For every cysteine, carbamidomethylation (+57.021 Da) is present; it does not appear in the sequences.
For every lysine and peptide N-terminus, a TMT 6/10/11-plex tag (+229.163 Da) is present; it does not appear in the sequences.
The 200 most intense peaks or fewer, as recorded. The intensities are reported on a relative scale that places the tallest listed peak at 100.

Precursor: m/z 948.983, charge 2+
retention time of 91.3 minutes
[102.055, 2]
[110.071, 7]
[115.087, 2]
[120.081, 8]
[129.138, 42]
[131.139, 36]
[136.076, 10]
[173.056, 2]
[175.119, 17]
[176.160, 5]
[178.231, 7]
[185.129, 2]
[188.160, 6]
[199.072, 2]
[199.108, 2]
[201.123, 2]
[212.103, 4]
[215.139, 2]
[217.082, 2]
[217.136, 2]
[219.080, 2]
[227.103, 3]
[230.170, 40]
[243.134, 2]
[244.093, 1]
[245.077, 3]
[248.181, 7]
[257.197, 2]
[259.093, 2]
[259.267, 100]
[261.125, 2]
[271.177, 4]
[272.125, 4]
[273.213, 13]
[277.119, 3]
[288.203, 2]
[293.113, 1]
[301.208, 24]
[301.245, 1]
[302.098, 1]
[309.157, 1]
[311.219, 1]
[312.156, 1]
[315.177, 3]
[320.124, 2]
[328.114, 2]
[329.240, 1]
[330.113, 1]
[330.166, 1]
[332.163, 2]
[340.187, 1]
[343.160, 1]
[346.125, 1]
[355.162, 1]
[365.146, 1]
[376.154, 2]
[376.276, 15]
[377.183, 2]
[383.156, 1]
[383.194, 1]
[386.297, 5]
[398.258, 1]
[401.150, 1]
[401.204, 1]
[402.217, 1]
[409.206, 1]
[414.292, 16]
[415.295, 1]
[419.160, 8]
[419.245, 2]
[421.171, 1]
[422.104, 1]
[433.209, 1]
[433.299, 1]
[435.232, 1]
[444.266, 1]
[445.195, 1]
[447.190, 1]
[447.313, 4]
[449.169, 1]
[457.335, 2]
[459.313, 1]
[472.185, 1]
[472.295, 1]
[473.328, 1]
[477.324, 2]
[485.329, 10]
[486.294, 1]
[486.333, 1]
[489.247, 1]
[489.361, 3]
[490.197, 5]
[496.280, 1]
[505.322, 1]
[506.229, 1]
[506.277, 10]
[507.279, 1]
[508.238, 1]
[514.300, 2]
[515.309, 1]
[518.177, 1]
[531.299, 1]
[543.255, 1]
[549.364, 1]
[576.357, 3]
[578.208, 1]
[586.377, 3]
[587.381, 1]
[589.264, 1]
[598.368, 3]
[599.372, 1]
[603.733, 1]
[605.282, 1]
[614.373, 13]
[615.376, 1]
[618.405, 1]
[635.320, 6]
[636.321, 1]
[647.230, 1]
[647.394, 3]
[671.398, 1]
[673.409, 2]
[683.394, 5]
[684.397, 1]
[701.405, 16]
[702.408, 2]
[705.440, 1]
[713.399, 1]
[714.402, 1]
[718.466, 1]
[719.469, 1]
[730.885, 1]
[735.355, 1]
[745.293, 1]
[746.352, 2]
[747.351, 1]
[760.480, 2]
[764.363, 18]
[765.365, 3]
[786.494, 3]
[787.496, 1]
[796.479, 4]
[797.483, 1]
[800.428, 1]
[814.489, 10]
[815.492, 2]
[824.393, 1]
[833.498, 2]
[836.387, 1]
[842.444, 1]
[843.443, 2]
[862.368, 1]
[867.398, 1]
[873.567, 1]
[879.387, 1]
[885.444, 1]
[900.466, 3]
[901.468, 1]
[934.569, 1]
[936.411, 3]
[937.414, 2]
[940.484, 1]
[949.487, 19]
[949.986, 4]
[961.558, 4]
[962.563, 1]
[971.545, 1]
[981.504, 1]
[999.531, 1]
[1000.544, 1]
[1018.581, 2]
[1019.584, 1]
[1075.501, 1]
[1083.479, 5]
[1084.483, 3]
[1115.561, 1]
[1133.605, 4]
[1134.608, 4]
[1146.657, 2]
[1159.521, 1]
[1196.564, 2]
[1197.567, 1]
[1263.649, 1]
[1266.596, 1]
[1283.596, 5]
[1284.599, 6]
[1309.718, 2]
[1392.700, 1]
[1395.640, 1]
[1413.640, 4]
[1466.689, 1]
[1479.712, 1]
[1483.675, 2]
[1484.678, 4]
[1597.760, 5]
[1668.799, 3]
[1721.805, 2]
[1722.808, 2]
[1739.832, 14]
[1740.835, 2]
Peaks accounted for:
mz,ion
102.055,imm. E
120.081,imm. F
129.138,tag reporter
131.139,tag reporter
175.119,y1
230.170,whole tag
271.177,y2-NH3
273.213,a1
288.203,y2
301.208,b1
302.098,int(GDE)
312.156,int(ESI-H2O)
320.124,int(FGD)
328.114,int(EES-H2O)
330.166,int(ESI)
332.163,int(SMI)
346.125,int(EES)
386.297,a2
401.204,int(LAES)
402.217,y3-NH3
414.292,b2
415.295,b2 isotope
419.245,y3
433.209,int(IFGD)
449.169,int(FGDE)
457.335,a3
485.329,b3
486.333,b3 isotope
489.247,y4-NH3
506.277,y4
507.279,y4 isotope
586.377,a4
587.381,a4 isotope
614.373,b4
615.376,b4 isotope
635.320,y5
636.321,y5 isotope
673.409,a5
683.394,b5-H2O
684.397,b5-H2O isotope
701.405,b5
702.408,b5 isotope
746.352,y6-H2O
747.351,y6-H2O isotope
764.363,y6
765.365,y6 isotope
786.494,a6
787.496,a6 isotope
796.479,b6-H2O
797.483,b6-H2O isotope
814.489,b6
815.492,b6 isotope
862.368,y7-NH3
879.387,y7
936.411,y8
937.414,y8 isotope
961.558,b7
962.563,b7 isotope
1018.581,b8
1019.584,b8 isotope
1083.479,y9
1084.483,y9 isotope
1133.605,b9
1134.608,b9 isotope
1196.564,y10
1197.567,y10 isotope
1283.596,y11
1284.599,y11 isotope
1483.675,y13
Possible sequences:
#1 ALAESIFGDEESMIR (prob. 0.99)
Elemental formula: C79[13C]4H134N19[15N]O28S; Monoisotopic mass: 1895.9502 Da; Intensity explained: 51%; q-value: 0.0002; Taxon: Bacillus subtilis; Observed mass: 1895.951 Da

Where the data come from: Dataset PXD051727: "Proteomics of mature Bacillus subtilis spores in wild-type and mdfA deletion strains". Biological source: Bacillus subtilis PY79. Experimental condition: strain: PY79; material: mature spores; extract: high pH reversed-phase peptide fraction; fraction: 2. The sample was digested using trypsin. Instrument = Orbitrap Fusion.